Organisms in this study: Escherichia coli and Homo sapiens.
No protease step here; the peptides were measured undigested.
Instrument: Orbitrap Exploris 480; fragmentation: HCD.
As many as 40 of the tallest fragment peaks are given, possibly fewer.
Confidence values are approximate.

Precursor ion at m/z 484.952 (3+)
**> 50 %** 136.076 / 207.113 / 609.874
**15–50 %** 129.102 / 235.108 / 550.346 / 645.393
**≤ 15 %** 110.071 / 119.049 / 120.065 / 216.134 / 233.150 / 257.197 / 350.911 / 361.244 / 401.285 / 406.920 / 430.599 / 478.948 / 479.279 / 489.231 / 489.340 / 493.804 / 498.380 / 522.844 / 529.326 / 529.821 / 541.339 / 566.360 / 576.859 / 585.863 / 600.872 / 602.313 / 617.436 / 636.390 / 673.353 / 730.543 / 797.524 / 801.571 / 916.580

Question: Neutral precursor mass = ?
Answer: 1451.834 Da, calculated as (m/z − 1.00728) × 3.

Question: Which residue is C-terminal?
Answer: Threonine (T)

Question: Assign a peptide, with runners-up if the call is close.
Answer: YASSKDAIKKKLT
Probability: 0.99
Runners-up: none

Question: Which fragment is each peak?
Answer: 120.065 y1, 233.150 y2, 361.244 y3, 489.340 y4, 617.436 y5, 401.285 y7^2, 916.580 y8, 522.844 y9^2, 566.360 y10^2, 609.874 y11^2, 406.920 y11^3, 645.393 y12^2, 430.599 y12^3, 235.108 b2, 600.872 y11-18^2, 636.390 y12-18^2, 207.113 a2, 478.948 p-18^3, 479.279 p-17^3, 216.134 int. SK, 257.197 int. KK, 498.380 int. IKKK, 136.076 imm Y